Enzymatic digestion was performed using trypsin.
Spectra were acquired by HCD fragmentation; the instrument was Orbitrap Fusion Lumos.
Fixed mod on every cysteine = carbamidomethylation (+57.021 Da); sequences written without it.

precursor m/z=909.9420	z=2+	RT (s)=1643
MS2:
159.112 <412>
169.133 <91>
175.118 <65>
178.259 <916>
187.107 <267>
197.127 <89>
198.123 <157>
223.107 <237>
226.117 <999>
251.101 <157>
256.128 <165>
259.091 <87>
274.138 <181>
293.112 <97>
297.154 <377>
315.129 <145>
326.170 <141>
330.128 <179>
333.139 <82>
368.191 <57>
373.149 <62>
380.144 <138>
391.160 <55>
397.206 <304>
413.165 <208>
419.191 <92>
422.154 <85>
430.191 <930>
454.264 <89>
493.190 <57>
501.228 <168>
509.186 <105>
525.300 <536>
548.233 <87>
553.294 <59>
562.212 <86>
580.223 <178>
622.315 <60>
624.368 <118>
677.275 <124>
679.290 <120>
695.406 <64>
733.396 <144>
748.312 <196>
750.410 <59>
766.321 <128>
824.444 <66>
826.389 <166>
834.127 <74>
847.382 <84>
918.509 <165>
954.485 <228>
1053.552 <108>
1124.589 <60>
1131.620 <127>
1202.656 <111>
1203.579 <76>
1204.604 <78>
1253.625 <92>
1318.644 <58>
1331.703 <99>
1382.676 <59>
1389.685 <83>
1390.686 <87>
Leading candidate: SVSYEEAVKPVEAPQAD
Confidence in the match: secure
PTMs: none | Chemical formula: C79H123N19O30 | Calculated mass: 1817.8683 Da | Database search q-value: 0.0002 | Measured neutral mass: 1817.869 Da
Peak assignments:
a2	159.11
b2	187.11
b3-H2O	256.13
b3	274.14
internal APQ	297.15
y3-H2O	315.13
internal PVE	326.17
internal EEA	330.13
y3	333.14
internal APQA	368.19
internal SYE	380.14
internal PVEA	397.21
y4-NH3	413.17
b4-H2O	419.19
internal YEE	422.15
y4	430.19
internal KPVE	454.26
internal YEEA	493.19
y5	501.23
internal SYEE	509.19
b5-H2O	548.23
internal PVEAPQ	622.32
b6-H2O	677.28
b7-H2O	748.31
b7	766.32
y8	826.39
b8-H2O	847.38
y9	954.49
y10	1053.55
y11	1124.59
y12	1253.63
b12	1318.64
y13	1382.68
b13	1389.69
b13 13C	1390.69